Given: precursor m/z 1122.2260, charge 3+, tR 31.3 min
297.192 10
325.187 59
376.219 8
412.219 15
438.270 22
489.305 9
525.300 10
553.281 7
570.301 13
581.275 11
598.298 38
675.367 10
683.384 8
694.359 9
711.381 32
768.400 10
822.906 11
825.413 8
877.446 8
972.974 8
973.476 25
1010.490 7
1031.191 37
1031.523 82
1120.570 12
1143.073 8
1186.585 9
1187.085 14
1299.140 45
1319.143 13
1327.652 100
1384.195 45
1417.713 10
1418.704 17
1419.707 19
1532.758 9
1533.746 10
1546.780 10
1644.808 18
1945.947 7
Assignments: y3 (376.219), y4 (489.305), y6 (675.367), y8 (877.446), y14 (1644.808), y14++ (822.906), y21++ (1143.073), y22++ (1186.585), y24++ (1299.140), y25++ (1327.652), y26++ (1384.195), y29+++ (1031.191), b5 (598.298), b6 (711.381), b7 (768.400), y25-NH3++ (1319.143), b5-NH3 (581.275), b6-NH3 (694.359), a5 (570.301), a6 (683.384), int PNI (325.187), int SPNI (412.219), int PNII (438.270), y29+++ M+1 (1031.523), y22++ M+1 (1187.085)
Assignment: WSPNIIGPQSGGAVENLPLHQYEAMGEIQTK 90%
Calculated monoisotopic mass: 3363.6558 Da | Measured neutral mass: 3363.656 Da | Residues whose order the peaks leave open: W1-S2, P3-I5, P8-Q9, G11-L17, P18-E23, A24-M25, G26-E27, Q29-K31

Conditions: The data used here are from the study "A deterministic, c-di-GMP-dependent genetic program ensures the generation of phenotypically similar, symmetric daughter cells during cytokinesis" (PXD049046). The sample was taken from Myxococcus xanthus. Recorded for this sample: material: cells; treatment: biotin 100 µM and cephalexin 35 µg/ml; time: 4 h; medium: 1% CTT liquid medium; extract: streptavidin enrichment of biotinylated proteins, on-bead tryptic digest. The digest was prepared with trypsin. For these measurements the instrument was Orbitrap Exploris 480 and fragmentation was done by HCD.